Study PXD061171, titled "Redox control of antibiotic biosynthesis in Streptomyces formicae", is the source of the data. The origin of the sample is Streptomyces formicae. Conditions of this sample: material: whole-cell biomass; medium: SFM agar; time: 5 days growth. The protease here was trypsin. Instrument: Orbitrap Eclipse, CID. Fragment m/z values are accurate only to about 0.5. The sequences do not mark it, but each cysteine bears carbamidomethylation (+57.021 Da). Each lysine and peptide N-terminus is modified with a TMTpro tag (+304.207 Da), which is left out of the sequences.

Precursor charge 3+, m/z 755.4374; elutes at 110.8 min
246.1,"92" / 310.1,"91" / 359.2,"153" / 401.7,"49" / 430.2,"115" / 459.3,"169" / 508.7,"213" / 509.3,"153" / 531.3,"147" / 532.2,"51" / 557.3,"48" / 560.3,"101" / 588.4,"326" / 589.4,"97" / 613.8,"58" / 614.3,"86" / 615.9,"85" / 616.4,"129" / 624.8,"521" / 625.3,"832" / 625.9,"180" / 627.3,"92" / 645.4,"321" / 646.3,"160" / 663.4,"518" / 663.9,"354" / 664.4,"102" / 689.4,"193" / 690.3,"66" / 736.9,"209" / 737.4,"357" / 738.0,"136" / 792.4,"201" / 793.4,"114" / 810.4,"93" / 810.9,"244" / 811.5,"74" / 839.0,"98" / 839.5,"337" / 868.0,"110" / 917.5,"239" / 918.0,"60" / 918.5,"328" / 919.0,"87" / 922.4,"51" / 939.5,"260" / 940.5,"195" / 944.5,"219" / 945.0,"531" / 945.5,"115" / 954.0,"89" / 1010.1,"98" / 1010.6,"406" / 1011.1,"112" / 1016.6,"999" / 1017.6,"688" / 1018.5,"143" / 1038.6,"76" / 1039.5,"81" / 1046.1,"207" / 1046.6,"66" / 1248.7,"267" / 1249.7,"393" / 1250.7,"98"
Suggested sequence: ALAELDVPIVFFGGTALAR (0.99)
Error: +0.1 ppm
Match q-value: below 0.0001
Protein: Ync (KY5_6040, A0A291QHM9)
Position in protein: 33-51
Species: Streptomyces formicae
Neutral mass: 2263.290 Da
Order not shown by the fragments: L2-A3, A18-R19
Ions assigned: 1016.6 b7 | 625.3 y12++ | 1017.6 b7 isotope | 945.0 y18++ | 663.4 b10++ | 737.4 b11++ | 918.5 b15++ | 588.4 y6 | 645.4 y7 | 1248.7 y12 | 939.5 y9 | 810.9 b12++ | 917.5 b6 | 792.4 y8 | 940.5 y9 isotope | 689.4 b4 | 646.3 y7 isotope | 359.2 y3 | 531.3 y5 | 430.2 y4 | 793.4 y8 isotope | 868.0 b14++ | 560.3 b3 | 1010.1 b17++ | 839.0 b13++ | 589.4 y6 isotope | 627.3 y7-H2O | 246.1 y2 | 615.9 y12-H2O++ | 1038.6 y10 | 690.3 b4 isotope | 613.8 b9++ | 532.2 y5 isotope | 922.4 y9-NH3 | 401.7 b5++ | 557.3 b8++